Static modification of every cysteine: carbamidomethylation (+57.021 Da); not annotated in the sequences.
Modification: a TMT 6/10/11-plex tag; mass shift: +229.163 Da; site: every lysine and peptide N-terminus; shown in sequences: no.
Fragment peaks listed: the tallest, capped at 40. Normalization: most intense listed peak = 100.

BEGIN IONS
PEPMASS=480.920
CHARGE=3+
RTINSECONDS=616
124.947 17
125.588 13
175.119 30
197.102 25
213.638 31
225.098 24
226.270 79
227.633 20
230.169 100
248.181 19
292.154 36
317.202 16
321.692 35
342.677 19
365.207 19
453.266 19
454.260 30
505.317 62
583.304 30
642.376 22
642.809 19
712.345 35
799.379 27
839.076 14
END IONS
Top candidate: SHEESHKE
ID confidence: very high
PTMs: only the fixed ones; Matched intensity: 65%; Backbone bonds with an ion: 6 of 7; Protein match: Protein S100-A8 (S100A8, P05109); Taxon: Homo sapiens; Neutral mass: 1439.738 Da; Order not fixed by the main ion series: K7-E8
Ion assignments: 505.317 = y2 +KE, 642.376 = y3 +H, 321.692 = y3^2+, 365.207 = y4^2+ +S, 317.202 = b1 +S, 454.260 = b2 +H, 227.633 = b2^2+, 583.304 = b3 +E, 292.154 = b3^2+, 712.345 = b4 +E, 799.379 = b5 +S, 197.102 = internal SH-28, 225.098 = internal SH, 230.169 = cleaved tag

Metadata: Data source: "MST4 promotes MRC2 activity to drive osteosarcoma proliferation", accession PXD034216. The specimen is from Homo sapiens. Sample conditions: strain: SaOS-2; material: osteosarcoma cells; tmt mix: MST4 overexpression and empty vector control, three replicates each. The proteins had been digested by trypsin. Spectra from Orbitrap Fusion, fragmentation method HCD.